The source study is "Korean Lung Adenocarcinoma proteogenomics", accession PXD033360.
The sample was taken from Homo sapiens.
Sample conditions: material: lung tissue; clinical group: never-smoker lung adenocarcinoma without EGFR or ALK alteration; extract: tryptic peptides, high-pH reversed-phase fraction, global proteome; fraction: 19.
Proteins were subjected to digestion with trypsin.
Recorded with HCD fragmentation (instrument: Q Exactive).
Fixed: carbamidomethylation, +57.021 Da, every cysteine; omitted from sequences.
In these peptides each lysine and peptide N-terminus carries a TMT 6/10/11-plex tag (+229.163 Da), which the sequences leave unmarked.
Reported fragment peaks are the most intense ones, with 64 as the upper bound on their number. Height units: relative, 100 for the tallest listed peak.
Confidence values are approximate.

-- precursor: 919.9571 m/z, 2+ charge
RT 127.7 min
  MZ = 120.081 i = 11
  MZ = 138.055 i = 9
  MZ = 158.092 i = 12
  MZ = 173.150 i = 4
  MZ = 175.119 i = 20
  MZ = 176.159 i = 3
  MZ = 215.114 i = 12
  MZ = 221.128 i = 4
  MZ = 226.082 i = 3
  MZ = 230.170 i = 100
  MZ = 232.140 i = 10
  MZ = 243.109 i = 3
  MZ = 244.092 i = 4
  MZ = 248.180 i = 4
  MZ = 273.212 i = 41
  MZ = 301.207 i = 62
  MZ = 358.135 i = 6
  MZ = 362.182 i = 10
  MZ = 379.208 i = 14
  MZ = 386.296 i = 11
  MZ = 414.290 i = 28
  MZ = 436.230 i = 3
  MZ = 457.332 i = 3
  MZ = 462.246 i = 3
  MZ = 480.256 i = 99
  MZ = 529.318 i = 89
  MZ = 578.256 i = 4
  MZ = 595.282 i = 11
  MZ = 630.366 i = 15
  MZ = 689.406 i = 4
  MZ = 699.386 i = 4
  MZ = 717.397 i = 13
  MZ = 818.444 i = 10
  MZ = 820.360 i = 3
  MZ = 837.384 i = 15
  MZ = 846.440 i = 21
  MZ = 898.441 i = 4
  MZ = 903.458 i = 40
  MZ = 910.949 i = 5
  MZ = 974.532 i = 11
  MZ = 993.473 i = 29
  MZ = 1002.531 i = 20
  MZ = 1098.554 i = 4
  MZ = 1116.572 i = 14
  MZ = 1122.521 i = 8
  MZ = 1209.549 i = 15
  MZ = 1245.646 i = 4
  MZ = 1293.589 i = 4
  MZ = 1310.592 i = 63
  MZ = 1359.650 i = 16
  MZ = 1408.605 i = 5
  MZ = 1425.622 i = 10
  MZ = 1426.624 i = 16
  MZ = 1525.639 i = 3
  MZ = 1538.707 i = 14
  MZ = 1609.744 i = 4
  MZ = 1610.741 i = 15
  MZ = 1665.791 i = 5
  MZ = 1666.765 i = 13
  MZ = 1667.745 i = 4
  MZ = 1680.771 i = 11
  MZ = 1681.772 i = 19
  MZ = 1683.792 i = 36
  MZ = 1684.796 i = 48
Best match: ALDTSEGVNQDTFGR - 99%
Formula: C74[13C]4H124N21[15N]O29; Cleavages seen: 14 of 14; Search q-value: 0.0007; Neutral mass: 1837.900 Da
Matched peaks:
  MZ = 120.081 i = 11 label = immonium F
  MZ = 138.055 i = 9 label = unknown
  MZ = 158.092 i = 12 label = y1-NH3
  MZ = 173.150 i = 4 label = unknown
  MZ = 175.119 i = 20 label = y1
  MZ = 176.159 i = 3 label = unknown
  MZ = 215.114 i = 12 label = y2-NH3
  MZ = 221.128 i = 4 label = unknown
  MZ = 226.082 i = 3 label = unknown
  MZ = 230.170 i = 100 label = cleaved tag
  MZ = 232.140 i = 10 label = y2
  MZ = 243.109 i = 3 label = internal NQ
  MZ = 244.092 i = 4 label = internal QD
  MZ = 248.180 i = 4 label = unknown
  MZ = 273.212 i = 41 label = a1
  MZ = 301.207 i = 62 label = b1
  MZ = 358.135 i = 6 label = internal NQD
  MZ = 362.182 i = 10 label = y3-NH3
  MZ = 379.208 i = 14 label = y3
  MZ = 386.296 i = 11 label = a2
  MZ = 414.290 i = 28 label = b2
  MZ = 436.230 i = 3 label = unknown
  MZ = 457.332 i = 3 label = unknown
  MZ = 462.246 i = 3 label = y4-H2O
  MZ = 480.256 i = 99 label = y4
  MZ = 529.318 i = 89 label = b3
  MZ = 578.256 i = 4 label = y5-NH3
  MZ = 595.282 i = 11 label = y5
  MZ = 630.366 i = 15 label = b4
  MZ = 689.406 i = 4 label = a5
  MZ = 699.386 i = 4 label = b5-H2O
  MZ = 717.397 i = 13 label = b5
  MZ = 818.444 i = 10 label = a6
  MZ = 820.360 i = 3 label = y7-NH3
  MZ = 837.384 i = 15 label = y7
  MZ = 846.440 i = 21 label = b6
  MZ = 898.441 i = 4 label = unknown
  MZ = 903.458 i = 40 label = b7
  MZ = 910.949 i = 5 label = parent-H2O 2+
  MZ = 974.532 i = 11 label = a8
  MZ = 993.473 i = 29 label = y9
  MZ = 1002.531 i = 20 label = b8
  MZ = 1098.554 i = 4 label = b9-H2O
  MZ = 1116.572 i = 14 label = b9
  MZ = 1122.521 i = 8 label = y10
  MZ = 1209.549 i = 15 label = y11
  MZ = 1245.646 i = 4 label = unknown
  MZ = 1293.589 i = 4 label = unknown
  MZ = 1310.592 i = 63 label = y12
  MZ = 1359.650 i = 16 label = b11
  MZ = 1408.605 i = 5 label = y13-NH3
  MZ = 1425.622 i = 10 label = y13
  MZ = 1426.624 i = 16 label = y13 13C
  MZ = 1525.639 i = 3 label = unknown
  MZ = 1538.707 i = 14 label = y14
  MZ = 1609.744 i = 4 label = unknown
  MZ = 1610.741 i = 15 label = unknown
  MZ = 1665.791 i = 5 label = unknown
  MZ = 1666.765 i = 13 label = unknown
  MZ = 1667.745 i = 4 label = unknown
  MZ = 1680.771 i = 11 label = unknown
  MZ = 1681.772 i = 19 label = unknown
  MZ = 1683.792 i = 36 label = unknown
  MZ = 1684.796 i = 48 label = unknown